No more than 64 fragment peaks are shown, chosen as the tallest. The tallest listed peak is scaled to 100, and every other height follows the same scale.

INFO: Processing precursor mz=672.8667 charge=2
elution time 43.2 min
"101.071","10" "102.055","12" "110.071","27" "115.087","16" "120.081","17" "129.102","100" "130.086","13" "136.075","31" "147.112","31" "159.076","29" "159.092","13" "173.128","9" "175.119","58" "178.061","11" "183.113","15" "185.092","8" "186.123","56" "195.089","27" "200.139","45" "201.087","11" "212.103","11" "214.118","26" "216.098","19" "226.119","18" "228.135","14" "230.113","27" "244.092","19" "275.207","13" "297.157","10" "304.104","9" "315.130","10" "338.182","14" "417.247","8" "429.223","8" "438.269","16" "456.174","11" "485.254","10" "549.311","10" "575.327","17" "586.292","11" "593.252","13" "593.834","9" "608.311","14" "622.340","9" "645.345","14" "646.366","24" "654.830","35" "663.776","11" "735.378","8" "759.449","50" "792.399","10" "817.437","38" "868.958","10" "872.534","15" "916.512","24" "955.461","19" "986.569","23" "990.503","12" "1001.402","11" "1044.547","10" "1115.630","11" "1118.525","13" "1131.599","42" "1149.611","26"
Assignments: 147.112 (y1), 275.207 (y2), 438.269 (y3), 575.327 (y4), 646.366 (y5), 759.449 (y6), 872.534 (y7), 986.569 (y8), 1115.630 (y9), 593.834 (y10++), 622.340 (y11++), 159.076 (b2), 230.113 (b3), 129.102 (y1-H2O), 130.086 (y1-NH3), 549.311 (y9-H2O++), 212.103 (b3-H2O), 456.174 (b5-NH3), 315.130 (internal-AEN), 429.223 (internal-HYK), 102.055 (imm(E)), 110.071 (imm(H)), 136.075 (imm(Y))
Proposed sequence: TGAENILAHYKK, 99%
Modifications: none
Molecular formula: C60H97N17O18
Calculated monoisotopic mass: 1343.7197 Da
Share of listed intensity explained: 40%
Cleavage: one end was not made by the enzyme

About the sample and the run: Taxonomy: Maribacter sp. MAR_2009_72. Cells pelleted, bead-beating lysis, short SDS-PAGE run, in-gel trypsin digestion, C18 desalting; EASY-nLC 1200 with self-packed C18 column, 85 min gradient, Q Exactive HF data-dependent top 15 acquisition, label-free quantification. Sample conditions: strain: MAR_2009_72 (DSM 29384); material: cells; medium: HaHa_100V with 0.3 g/L casamino acids; treatment: galactose; dose: 2 g/L; time: harvest at OD600 0.25. Cleaved with trypsin. The peptide ions were fragmented by HCD; the mass spectrometer was Q Exactive HF.